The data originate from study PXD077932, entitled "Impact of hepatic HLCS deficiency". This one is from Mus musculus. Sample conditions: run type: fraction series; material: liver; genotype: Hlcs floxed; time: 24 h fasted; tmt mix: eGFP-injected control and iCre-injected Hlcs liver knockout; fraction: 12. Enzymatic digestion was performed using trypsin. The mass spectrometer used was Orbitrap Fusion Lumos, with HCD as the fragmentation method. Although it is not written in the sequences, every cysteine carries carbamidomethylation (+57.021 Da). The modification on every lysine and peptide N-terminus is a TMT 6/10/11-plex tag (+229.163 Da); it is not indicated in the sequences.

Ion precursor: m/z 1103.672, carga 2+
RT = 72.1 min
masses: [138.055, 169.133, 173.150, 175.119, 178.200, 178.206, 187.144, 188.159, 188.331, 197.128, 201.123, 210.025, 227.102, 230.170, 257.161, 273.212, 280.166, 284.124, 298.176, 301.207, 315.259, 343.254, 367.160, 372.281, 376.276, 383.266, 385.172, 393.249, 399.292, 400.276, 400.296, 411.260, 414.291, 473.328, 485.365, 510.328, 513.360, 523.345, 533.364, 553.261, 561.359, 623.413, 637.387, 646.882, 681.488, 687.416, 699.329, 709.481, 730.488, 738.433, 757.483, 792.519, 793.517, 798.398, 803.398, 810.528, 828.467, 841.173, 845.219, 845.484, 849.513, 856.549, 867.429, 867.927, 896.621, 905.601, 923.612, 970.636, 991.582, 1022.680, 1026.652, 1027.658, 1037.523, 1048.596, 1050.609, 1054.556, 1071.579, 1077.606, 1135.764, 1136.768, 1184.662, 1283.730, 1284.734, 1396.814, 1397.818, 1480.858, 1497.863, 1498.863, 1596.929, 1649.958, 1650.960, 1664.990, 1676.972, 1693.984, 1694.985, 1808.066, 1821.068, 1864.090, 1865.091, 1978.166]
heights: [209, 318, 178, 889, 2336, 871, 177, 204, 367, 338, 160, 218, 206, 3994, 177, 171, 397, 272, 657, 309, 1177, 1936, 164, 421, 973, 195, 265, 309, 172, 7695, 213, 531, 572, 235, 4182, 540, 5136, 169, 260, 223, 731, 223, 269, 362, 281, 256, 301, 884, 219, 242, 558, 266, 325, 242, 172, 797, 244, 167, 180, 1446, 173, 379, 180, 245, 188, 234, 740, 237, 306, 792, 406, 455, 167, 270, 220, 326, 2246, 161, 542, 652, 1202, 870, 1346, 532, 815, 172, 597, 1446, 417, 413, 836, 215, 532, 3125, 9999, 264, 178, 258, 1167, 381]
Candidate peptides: {"LGIPVTIVLPEGTSVQVVR": "firm"}
Modified residues: only the fixed ones | Elemental formula: C98[13C]4H177N24[15N]O28 | Calculated monoisotopic mass: 2205.3299 Da | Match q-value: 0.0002 | Protein: Serine dehydratase-like (Sdsl, Q8R238) | Species: Mus musculus | Measured neutral mass: 2205.329 Da | Residues the ladder does not order: P10-E11, G12-T13, S14-V18
Peak identities: 175.119 is y1 +R, 687.416 is y6, 845.484 is y8 +GT, 1071.579 is y10 +PE, 1184.662 is y11 +L, 1283.730 is y12 +V, 1396.814 is y13 +I, 1497.863 is y14 +T, 1596.929 is y15 +V, 1693.984 is y16 +P, 1864.090 is y18 +GI, 343.254 is b1 +L, 400.276 is b2 +G, 513.360 is b3 +I, 709.481 is b5 +PV, 810.528 is b6 +T, 923.612 is b7 +I, 1022.680 is b8 +V, 1135.764 is b9 +L, 257.161 is y2-NH3, 1054.556 is y10-NH3, 1676.972 is y16-NH3, 792.519 is b6-H2O, 905.601 is b7-H2O, 315.259 is a1, 372.281 is a2, 485.365 is a3, 681.488 is a5, 169.133 is internal-PV-CO, 197.128 is internal-PV, 201.123 is internal-VT, 227.102 is internal-PE, 280.166 is internal-PVT-H2O, 284.124 is internal-PEG, 298.176 is internal-PVT, 385.172 is internal-PEGT, 411.260 is internal-IPVT, 510.328 is internal-PVTIV, 623.413 is internal-PVTIVL, 230.170 is cleaved tag, 1136.768 is b9 isotope, 1284.734 is y12 isotope, 1397.818 is y13 isotope